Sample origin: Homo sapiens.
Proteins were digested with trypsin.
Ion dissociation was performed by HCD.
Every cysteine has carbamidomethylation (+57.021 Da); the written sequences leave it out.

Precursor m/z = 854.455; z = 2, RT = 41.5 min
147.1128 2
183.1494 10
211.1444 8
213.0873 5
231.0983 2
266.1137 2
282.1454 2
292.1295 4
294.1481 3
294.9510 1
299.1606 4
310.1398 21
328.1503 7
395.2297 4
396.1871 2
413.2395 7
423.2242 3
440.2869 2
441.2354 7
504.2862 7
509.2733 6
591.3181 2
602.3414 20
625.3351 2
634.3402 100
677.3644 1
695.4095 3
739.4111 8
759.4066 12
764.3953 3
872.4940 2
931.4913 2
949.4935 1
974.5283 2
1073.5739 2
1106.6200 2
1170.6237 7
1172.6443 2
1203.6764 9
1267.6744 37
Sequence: ETPLPPSNLPASPLM[Oxidation]K - very high
PTMs: oxidation on M15
Elemental formula: C76H126N18O24S
Calculated monoisotopic mass: 1706.8913 Da
Protein match: E3 ubiquitin-protein ligase TRIM13 (TRIM13, O60858)
Order taken from the database: E1-T2, S7-N8, P10-A11, P13-L14
Fragment annotation:
147.1128,y1
183.1494,internal-PL-CO
211.1444,internal-PL
213.0873,b2-H2O
231.0983,b2
282.1454,internal-PPS
294.1481,y2
310.1398,b3-H2O
328.1503,b3
395.2297,internal-LPPS
396.1871,internal-PPSN
413.2395,a4
423.2242,b4-H2O
440.2869,y4-CH4SO
441.2354,b4
504.2862,y4
509.2733,internal-PPSNL
591.3181,y5
602.3414,y12-CH4SO^2
625.3351,y12-H2O^2
634.3402,y12^2
695.4095,y7-CH4SO
739.4111,y14^2
759.4066,y7
872.4940,y8
931.4913,b9-H2O
949.4935,b9
1073.5739,y10
1106.6200,y11-CH4SO
1170.6237,y11
1203.6764,y12-CH4SO
1267.6744,y12